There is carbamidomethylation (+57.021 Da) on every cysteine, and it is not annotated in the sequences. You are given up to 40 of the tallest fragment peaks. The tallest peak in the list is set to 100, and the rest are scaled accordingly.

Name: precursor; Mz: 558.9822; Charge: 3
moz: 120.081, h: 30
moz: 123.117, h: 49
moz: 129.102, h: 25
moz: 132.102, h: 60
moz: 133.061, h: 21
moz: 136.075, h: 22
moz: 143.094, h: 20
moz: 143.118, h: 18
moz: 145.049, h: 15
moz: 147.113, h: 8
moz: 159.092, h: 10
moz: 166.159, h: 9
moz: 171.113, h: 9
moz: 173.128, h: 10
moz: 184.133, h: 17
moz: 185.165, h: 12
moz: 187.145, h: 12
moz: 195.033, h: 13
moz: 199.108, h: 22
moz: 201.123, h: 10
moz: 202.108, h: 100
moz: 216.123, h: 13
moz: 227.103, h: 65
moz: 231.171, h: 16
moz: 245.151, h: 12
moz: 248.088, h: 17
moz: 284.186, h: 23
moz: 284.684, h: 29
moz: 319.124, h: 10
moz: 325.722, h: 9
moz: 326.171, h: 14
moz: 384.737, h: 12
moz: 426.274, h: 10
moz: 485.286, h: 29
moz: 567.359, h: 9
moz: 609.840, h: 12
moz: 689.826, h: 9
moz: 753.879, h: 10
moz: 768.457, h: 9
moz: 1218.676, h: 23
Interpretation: DKDFTKIVSLAPEVI (weak)
Annotated peaks:
120.081	F immonium
132.102	y1
227.103	b2-17
231.171	y2
326.171	int(PEV)
609.840	b11^2
1218.676	b11

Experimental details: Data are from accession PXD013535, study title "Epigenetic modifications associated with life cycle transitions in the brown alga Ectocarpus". In terms of species, the sample is from Ectocarpus siliculosus. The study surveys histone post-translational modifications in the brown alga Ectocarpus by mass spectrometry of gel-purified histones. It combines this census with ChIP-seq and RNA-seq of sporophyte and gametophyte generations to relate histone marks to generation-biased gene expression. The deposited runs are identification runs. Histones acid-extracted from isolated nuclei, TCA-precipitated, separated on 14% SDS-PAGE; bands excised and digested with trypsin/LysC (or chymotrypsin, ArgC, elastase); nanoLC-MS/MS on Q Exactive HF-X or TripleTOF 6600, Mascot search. The proteins were cleaved with trypsin. Instrument = Q Exactive HF-X; fragmentation = HCD.